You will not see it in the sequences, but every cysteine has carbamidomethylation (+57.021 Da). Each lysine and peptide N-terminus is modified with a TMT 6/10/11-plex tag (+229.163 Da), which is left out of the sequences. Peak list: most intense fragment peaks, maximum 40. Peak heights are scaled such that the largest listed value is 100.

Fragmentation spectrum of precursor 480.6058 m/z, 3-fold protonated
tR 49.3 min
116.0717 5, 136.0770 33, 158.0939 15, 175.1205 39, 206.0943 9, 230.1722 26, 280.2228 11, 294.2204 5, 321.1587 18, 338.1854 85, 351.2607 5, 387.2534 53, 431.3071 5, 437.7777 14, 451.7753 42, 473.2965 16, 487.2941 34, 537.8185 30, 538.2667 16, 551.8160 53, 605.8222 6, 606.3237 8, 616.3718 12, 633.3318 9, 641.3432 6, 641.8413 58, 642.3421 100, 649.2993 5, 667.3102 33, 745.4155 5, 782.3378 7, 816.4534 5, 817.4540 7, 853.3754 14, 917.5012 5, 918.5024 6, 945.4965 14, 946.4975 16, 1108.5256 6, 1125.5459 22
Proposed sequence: KADEAEYR (0.99)
Modified residues: only the fixed ones; Molecular formula: C57[13C]8H104N14[15N]2O20; Calculated mass: 1438.7822 Da; Precursor error: +9.3 ppm; Share of listed intensity explained: 56%; Measured neutral mass: 1438.796 Da; Order taken from the database: none
Labelled peaks:
- 136.0770: Y immonium
- 158.0939: y1-17
- 175.1205: y1
- 230.1722: intact tag
- 294.2204: b1(2+)
- 321.1587: y2-17
- 338.1854: y2
- 387.2534: b3(2+)
- 451.7753: b4(2+)
- 487.2941: b5(2+)
- 538.2667: y4
- 551.8160: b6(2+)
- 649.2993: y5-18
- 667.3102: y5
- 782.3378: y6
- 853.3754: y7

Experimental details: Organism(s): Desulfitobacterium hafniense DCB-2. Sample conditions: strain: DCB-2; material: cells; extract: OFF-Gel peptide fraction; fraction: 03. Peptides were generated by digestion with trypsin. MS2 spectra: HCD, acquired on Orbitrap Fusion Lumos.